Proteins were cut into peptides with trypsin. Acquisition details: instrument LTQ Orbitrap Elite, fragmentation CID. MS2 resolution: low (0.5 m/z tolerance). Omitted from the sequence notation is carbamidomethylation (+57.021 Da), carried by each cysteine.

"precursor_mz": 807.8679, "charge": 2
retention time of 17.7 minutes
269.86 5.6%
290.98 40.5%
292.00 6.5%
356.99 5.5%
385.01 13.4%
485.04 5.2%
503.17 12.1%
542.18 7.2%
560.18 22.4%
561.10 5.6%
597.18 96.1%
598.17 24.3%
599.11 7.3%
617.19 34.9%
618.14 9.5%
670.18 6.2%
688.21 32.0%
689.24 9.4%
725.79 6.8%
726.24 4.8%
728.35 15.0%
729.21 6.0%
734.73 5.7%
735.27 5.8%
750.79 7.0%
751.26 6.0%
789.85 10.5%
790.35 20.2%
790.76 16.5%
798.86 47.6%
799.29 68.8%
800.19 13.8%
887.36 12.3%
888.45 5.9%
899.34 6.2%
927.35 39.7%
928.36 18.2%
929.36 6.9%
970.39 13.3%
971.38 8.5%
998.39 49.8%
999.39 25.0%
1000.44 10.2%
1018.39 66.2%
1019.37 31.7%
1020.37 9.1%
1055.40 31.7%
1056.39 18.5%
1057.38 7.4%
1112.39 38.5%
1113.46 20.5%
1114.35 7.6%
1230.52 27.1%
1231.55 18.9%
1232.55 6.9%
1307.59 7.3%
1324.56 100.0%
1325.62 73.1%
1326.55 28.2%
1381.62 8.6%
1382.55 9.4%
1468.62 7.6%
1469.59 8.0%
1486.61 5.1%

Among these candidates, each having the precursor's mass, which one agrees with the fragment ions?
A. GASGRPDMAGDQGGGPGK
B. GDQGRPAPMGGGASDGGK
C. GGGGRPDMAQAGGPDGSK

C - GGGGRPDMAQAGGPDGSK.

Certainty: confident, 99%
Ion assignments: y3+ at 290.98, a5+ at 356.99, b5+ at 385.01, y5+ at 503.17, y6-H2O+ at 542.18, y6+ at 560.18, y6+ M+1 at 561.10, b7+ at 597.18, b7+ M+1 at 598.17, y7+ at 617.19, y7+ M+1 at 618.14, y8-H2O+ at 670.18, y8+ at 688.21, y8+ M+1 at 689.24, b8+ at 728.35, b8+ M+1 at 729.21, b17++ at 734.73, y16++ at 750.79, precursor-H2O++ at 798.86, y10+ at 887.36, y10+ M+1 at 888.45, a10+ at 899.34, b10+ at 927.35, b10+ M+1 at 928.36, a11+ at 970.39, b11+ at 998.39, b11+ M+1 at 999.39, y11+ at 1018.39, y11+ M+1 at 1019.37, b12+ at 1055.40, b12+ M+1 at 1056.39, b13+ at 1112.39, b13+ M+1 at 1113.46, y13+ at 1230.52, y13+ M+1 at 1231.55, b15-NH3+ at 1307.59, b15+ at 1324.56, b15+ M+1 at 1325.62, b16+ at 1381.62, b17+ at 1468.62, b17+ M+1 at 1469.59